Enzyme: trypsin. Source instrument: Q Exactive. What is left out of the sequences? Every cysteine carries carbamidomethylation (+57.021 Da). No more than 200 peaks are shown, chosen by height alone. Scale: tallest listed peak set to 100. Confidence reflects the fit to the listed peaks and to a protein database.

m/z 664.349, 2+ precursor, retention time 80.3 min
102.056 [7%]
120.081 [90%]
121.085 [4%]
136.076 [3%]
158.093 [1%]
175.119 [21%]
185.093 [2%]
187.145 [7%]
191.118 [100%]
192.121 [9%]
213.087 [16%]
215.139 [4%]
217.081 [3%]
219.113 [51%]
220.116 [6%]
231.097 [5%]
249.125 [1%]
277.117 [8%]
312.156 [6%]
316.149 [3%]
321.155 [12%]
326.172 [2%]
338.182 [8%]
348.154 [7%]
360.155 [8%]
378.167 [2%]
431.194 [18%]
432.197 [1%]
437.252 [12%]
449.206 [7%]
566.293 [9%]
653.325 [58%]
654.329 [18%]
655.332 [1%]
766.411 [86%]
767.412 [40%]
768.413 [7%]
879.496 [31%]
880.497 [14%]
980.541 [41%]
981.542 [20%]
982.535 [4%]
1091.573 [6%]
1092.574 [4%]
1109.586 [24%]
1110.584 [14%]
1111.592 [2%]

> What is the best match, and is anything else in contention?
AFQ[Deamidated]TILSEVYR, high

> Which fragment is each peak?
102.06 = imm. E, 120.08 = imm. F, 121.09 = imm. F+i, 136.08 = imm. Y, 158.09 = y_1-NH3, 175.12 = y_1, 187.15 = int TI-CO, 191.12 = a_2, 192.12 = a_2+i, 213.09 = int Q[Deamidated]T-H2O, 215.14 = int TI, 217.08 = int SE, 219.11 = b_2, 220.12 = b_2+i, 231.10 = int Q[Deamidated]T, 249.13 = int FQ[Deamidated]-CO, 277.12 = int FQ[Deamidated], 316.15 = int SEV, 321.16 = y_2-NH3, 338.18 = y_2, 348.15 = b_3, 360.16 = int FQ[Deamidated]T-H2O, 378.17 = int FQ[Deamidated]T, 431.19 = b_4-H2O, 432.20 = b_4-H2O+i, 437.25 = y_3, 449.21 = b_4, 566.29 = y_4, 653.33 = y_5, 654.33 = y_5+i, 655.33 = y_5+2i, 766.41 = y_6, 767.41 = y_6+i, 768.41 = y_6+2i, 879.50 = y_7, 880.50 = y_7+i, 980.54 = y_8, 981.54 = y_8+i, 1091.57 = y_9-H2O, 1092.57 = y_9-H2O+i, 1109.59 = y_9, 1110.58 = y_9+i, 1111.59 = y_9+2i

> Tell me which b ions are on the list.
b2, b3 and b4.

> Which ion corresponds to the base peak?
That's a_2 at m/z 191.118, in other words the first 2 residues (AF), charge 1+, minus CO.